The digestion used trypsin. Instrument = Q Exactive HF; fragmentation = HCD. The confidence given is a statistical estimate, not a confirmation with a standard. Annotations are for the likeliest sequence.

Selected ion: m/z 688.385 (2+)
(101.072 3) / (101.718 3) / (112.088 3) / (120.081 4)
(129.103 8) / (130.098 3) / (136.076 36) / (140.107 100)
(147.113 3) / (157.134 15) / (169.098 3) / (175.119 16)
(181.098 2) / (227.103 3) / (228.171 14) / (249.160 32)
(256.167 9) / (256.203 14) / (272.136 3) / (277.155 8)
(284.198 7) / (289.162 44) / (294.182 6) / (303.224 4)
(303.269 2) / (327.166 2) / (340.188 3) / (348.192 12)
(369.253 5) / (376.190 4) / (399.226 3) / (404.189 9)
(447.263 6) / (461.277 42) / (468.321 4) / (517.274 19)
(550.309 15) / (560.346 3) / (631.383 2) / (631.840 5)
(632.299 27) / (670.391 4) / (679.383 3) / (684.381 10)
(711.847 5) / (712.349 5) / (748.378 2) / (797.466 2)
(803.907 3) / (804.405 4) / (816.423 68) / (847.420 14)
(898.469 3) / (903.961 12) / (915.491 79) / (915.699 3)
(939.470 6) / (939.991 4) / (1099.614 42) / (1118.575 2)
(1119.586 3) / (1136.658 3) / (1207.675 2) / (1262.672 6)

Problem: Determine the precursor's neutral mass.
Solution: 1374.755 Da, i.e. (m/z − 1.00728) × 2.

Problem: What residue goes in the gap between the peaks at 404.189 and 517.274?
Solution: A residue mass of 113.084, that of leucine or isoleucine (L/I), matches the observed gap of 113.085.

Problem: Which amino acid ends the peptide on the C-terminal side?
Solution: R, arginine.

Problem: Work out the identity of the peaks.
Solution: y1 (175.119), y2 (289.162), y3 (404.189), y4 (517.274), y5 (632.299), y6 (816.423), y7 (915.491), y8 (1099.614), y8^2+ (550.309), y9 (1262.672), y9^2+ (631.840), b2 (277.155), b3 (461.277), b4 (560.346), y2-17 (272.136), y7-17 (898.469), a2 (249.160), p-18^2+ (679.383), internal K[Propionyl]V-28 (256.203), internal K[Propionyl]V (284.198), internal YK[Propionyl] (348.192), internal VK[Propionyl]D (399.226), internal YK[Propionyl]V (447.263), internal K[Propionyl]VK[Propionyl] (468.321), internal YK[Propionyl]VK[Propionyl] (631.383), imm(R-17) (112.088), imm(Y) (136.076)

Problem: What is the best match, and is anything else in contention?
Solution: IYK[Propionyl]VK[Propionyl]DLDNR
Estimated confidence: fairly confident, 90%
Lower-ranked matches: nothing close

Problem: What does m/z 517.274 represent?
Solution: It is y4 at m/z 517.274: the last 4 residues (LDNR), charge 1+.